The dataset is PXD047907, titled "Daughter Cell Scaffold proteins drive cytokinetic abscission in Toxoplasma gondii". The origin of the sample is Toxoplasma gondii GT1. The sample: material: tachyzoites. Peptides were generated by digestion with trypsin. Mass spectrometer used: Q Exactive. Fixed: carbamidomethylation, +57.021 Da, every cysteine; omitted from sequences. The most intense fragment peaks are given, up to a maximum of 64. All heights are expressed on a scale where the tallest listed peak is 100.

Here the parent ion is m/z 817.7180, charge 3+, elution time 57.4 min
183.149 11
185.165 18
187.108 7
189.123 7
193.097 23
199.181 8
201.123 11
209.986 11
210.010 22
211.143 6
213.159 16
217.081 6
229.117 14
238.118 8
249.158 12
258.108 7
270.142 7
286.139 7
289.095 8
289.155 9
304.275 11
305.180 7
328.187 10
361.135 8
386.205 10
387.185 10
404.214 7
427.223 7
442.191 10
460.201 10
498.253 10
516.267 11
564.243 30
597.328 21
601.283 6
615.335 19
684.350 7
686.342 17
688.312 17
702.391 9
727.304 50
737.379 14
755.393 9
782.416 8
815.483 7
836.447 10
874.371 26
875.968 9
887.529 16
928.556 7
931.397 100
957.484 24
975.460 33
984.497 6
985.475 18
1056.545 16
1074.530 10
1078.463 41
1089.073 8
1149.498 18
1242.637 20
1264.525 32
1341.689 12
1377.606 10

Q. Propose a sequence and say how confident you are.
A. VLDTSVSASDVLDAFGFYCQEK
Confidence: secure
Also possible: nothing close

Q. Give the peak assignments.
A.
y3 +QEK: 404.214
y4 +C: 564.243
y5 +Y: 727.304
y6 +F: 874.371
y7 +G: 931.397
y8 +F: 1078.463
y9 +A: 1149.498
y10 +D: 1264.525
y11 +L: 1377.606
b2 +VL: 213.159
b3 +D: 328.187
b5 +TS: 516.267
b6 +V: 615.335
b10: 975.460
b11 +V: 1074.530
y3-18: 386.205
y3-17: 387.185
b5-18: 498.253
b6-18: 597.328
b7-18: 684.350
b8-18: 755.393
a2: 185.165
internal-SV: 187.108
internal-LD-28: 201.123
internal-DT: 217.081
internal-LD: 229.117
internal-QE: 258.108
internal-CQ: 289.095
internal-SASD: 361.135

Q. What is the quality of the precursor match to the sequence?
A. Error +0.4 ppm vs. calculated m/z 817.7177.